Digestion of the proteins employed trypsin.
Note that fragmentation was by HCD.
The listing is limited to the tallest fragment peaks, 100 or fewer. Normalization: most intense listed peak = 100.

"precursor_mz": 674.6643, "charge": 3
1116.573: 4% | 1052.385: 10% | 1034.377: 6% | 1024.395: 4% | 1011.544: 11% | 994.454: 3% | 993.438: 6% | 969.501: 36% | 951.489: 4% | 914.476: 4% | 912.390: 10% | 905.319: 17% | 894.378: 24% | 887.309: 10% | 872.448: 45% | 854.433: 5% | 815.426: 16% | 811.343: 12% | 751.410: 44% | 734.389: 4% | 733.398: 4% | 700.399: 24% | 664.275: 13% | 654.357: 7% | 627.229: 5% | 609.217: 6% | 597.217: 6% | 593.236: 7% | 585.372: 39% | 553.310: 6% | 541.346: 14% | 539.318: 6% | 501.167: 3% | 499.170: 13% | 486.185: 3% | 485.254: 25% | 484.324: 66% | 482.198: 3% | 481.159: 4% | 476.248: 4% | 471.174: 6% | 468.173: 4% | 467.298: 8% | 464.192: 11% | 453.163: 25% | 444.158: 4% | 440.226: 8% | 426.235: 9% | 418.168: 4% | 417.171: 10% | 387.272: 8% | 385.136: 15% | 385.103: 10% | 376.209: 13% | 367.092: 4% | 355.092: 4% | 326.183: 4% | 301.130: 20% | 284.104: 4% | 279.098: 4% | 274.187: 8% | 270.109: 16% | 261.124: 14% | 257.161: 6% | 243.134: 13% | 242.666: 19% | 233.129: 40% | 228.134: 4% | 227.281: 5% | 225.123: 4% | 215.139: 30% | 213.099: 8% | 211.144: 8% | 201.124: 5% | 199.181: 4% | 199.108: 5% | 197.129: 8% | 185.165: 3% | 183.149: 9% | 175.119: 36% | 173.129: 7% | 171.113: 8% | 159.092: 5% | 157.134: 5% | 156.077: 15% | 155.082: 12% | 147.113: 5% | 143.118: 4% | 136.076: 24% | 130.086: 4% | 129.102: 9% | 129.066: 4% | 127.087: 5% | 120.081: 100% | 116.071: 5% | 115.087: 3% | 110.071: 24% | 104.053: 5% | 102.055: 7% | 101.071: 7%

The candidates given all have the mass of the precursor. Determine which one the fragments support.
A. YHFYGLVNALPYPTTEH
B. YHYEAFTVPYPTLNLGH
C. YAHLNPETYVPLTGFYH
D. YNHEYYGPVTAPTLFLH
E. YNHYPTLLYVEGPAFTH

Selected: B, YHYEAFTVPYPTLNLGH. b and y ions with a match: 2 for A, 15 for B, 2 for C, 2 for D and 2 for E.

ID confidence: almost certain
Explained peaks:
  102.055 imm E
  110.071 imm H
  120.081 imm F
  136.076 imm Y
  156.077 y1
  213.099 y2
  301.130 b2
  326.183 y3
  376.209 y7^2
  426.235 int(PTLN)
  440.226 y4
  464.192 b3
  539.318 int(PTLNL)
  553.310 y5
  593.236 b4
  654.357 y6
  664.275 b5
  733.398 y7-18
  734.389 y7-17
  751.410 y7
  811.343 b6
  894.378 b7-18
  912.390 b7
  914.476 y8